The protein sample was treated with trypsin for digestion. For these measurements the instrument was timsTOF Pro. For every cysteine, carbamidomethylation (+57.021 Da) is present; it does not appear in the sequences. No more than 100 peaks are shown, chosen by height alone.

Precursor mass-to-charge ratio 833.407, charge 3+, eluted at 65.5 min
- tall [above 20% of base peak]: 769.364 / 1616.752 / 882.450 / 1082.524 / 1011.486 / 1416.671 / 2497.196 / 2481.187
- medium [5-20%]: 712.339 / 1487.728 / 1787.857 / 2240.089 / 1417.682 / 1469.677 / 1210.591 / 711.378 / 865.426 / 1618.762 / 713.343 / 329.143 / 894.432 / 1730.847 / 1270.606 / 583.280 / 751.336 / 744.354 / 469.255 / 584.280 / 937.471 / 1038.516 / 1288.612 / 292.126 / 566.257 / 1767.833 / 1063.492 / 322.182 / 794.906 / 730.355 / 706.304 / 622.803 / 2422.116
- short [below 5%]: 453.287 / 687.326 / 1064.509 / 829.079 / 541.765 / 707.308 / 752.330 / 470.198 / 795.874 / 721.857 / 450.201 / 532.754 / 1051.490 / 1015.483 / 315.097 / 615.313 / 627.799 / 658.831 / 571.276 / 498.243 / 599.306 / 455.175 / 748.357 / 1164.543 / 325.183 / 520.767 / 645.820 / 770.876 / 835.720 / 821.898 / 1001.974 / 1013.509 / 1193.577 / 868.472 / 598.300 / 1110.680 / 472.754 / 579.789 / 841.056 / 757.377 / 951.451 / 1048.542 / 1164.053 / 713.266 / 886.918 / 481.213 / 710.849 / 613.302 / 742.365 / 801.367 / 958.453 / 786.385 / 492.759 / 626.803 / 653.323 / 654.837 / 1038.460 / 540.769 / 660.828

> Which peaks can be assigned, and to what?
y2 (322.182), y3 (469.255), y4 (598.300), y5 (712.339), y6 (769.364), y7 (882.450), y8 (1011.486), y9 (1082.524), y9++ (541.765), y10 (1210.591), y11++ (687.326), y16++ (958.453), y19 (2240.089), b5 (470.198), b6 (583.280), b7 (711.378), b9 (937.471), b10 (1038.516), b12 (1288.612), b13 (1416.671), b14 (1487.728), b14++ (744.354), b15 (1616.752), b16++ (865.426), b19++ (1015.483), y6-H2O (751.336), y6-NH3 (752.330), y9-H2O (1064.509), y9-H2O++ (532.754), y18-NH3++ (1063.492), b6-NH3 (566.257), b12-H2O (1270.606), b14-H2O (1469.677), int. YQ (292.126), int. PNL (325.183), int. QAE (329.143), int. SYQA (450.201), int. PETSYQ (706.304), int. PETSYQ M+1 (707.308), y5 M+1 (713.343), b13 M+1 (1417.682)

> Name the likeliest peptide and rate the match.
SGNPNLKPETSYQAEIGNEFFR
P(correct): 99%

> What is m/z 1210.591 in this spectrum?
m/z 1210.591 is identified as y10, representing the last 10 residues (QAEIGNEFFR), charge 1+.

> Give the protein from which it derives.
Iron complex outermembrane recepter protein (SAMN05444388_10372, A0A1M5KGD8), residues 458 to 479 (other genes whose proteins hold it: 1).

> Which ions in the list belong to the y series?
y2, y3, y4, y5, y6, y7, y8, y9, y10, y11, y16 and y19.